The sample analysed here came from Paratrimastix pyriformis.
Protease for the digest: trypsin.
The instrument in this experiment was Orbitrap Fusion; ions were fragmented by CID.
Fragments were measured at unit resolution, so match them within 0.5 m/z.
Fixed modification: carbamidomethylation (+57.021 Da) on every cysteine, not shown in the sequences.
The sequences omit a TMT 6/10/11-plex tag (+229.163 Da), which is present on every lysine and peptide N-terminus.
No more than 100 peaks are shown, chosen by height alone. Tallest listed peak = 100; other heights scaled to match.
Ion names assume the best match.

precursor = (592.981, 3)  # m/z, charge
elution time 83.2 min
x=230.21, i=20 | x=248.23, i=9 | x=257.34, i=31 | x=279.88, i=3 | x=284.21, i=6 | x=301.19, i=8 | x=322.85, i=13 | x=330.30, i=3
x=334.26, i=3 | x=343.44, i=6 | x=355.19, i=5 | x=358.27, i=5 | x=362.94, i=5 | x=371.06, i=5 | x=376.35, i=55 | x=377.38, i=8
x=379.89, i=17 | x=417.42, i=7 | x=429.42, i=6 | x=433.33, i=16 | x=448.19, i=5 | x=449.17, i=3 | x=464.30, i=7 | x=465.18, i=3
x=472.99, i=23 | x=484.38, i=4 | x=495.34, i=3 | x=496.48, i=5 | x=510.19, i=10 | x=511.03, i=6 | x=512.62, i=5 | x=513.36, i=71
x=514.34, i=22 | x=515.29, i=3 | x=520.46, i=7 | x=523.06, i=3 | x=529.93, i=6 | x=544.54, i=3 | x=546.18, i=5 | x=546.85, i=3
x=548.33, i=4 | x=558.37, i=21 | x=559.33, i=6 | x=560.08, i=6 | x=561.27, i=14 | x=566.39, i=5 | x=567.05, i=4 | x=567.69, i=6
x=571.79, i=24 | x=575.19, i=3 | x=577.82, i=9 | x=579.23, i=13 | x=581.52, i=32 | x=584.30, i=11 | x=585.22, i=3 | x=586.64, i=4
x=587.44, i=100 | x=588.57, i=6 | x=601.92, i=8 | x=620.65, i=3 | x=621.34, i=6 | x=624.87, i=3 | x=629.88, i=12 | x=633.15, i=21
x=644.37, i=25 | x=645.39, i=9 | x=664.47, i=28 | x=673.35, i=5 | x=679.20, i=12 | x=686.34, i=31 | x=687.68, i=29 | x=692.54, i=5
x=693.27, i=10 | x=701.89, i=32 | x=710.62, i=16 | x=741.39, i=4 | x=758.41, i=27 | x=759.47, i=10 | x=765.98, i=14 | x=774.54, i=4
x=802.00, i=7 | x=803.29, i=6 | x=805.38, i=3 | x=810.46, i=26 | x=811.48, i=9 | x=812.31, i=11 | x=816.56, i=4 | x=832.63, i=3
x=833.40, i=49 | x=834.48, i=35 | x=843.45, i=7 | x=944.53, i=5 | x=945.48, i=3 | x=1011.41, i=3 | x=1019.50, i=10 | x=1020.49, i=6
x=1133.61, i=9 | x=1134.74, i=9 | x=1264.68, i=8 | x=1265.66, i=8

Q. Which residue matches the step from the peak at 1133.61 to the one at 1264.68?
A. Here the gap is 131.07, a match for methionine (M) with its residue mass of 131.04.

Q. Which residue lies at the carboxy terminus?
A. Lysine, symbol K.

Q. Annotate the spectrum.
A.
y2++ 257.34
y3++ 322.85
a1+ 330.30
y1+ 376.35
y1+ 13C 377.38
y4++ 379.89
y5++ 472.99
y2-H2O+ 495.34
b6++ 510.19
y2+ 513.36
y2+ 13C 514.34
b3+ or b7-H2O++ 558.37
b8++ 633.15
y3+ 644.37
y3+ 13C 645.39
b4+ 686.34
y9++ 710.62
y4-NH3+ 741.39
y4+ 758.41
y4+ 13C 759.47
b5+ 833.40
y5+ 944.53
y5+ 13C 945.48
b6+ 1019.50
b6+ 13C 1020.49
b7+ 1133.61
b8+ 1264.68

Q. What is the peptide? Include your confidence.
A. QAEQFWNMHK
Confidence: secure, 99%

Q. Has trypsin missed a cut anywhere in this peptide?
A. No, none.

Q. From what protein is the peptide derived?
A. C2H2-type zinc finger transcription factor (PAPYR_2400, A0ABQ8US40), residues 47 to 56.